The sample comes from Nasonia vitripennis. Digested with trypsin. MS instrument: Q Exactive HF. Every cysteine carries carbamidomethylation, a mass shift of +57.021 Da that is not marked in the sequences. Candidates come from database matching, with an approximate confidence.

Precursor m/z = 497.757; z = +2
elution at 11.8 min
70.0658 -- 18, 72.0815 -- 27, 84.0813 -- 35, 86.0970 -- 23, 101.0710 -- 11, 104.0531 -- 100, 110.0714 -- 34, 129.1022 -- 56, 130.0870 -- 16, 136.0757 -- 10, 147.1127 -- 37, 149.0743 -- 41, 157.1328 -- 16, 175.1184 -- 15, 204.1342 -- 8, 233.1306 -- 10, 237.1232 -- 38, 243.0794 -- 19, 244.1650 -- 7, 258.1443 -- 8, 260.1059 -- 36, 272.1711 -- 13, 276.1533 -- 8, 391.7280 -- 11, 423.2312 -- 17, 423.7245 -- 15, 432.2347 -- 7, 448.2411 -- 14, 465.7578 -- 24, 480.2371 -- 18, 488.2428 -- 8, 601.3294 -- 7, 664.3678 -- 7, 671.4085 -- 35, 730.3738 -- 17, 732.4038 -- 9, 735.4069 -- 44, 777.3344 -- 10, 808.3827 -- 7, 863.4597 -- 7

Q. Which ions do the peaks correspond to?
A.
ion	m/z
y_1+	147.1127
y_2+	276.1533
y_5+	664.3678
y_6+	735.4069
y_7+	863.4597
y_7++	432.2347
b_2+	260.1059
y_1-H2O+	129.1022
y_1-NH3+	130.0870
y_2-H2O+	258.1443
y_6-CH4SO+	671.4085
y_7-H2O++	423.2312
y_7-NH3++	423.7245
b_2-NH3+	243.0794
precursor-CH4SO++	465.7578
immonium K-NH3	84.0813
immonium L/I	86.0970
immonium Q	101.0710
immonium M	104.0531

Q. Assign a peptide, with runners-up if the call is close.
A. MQAM(ox)KLEK - 99%

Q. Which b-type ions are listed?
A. b2.

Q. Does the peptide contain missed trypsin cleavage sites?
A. Yes, 1; the enzyme did not cut after K5.

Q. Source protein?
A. Tropomyosin-1 (100113505, A0A7M7TD49), residues 8 to 15.

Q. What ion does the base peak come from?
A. The identity of the m/z 104.0531 peak is immonium M: the immonium ion of methionine.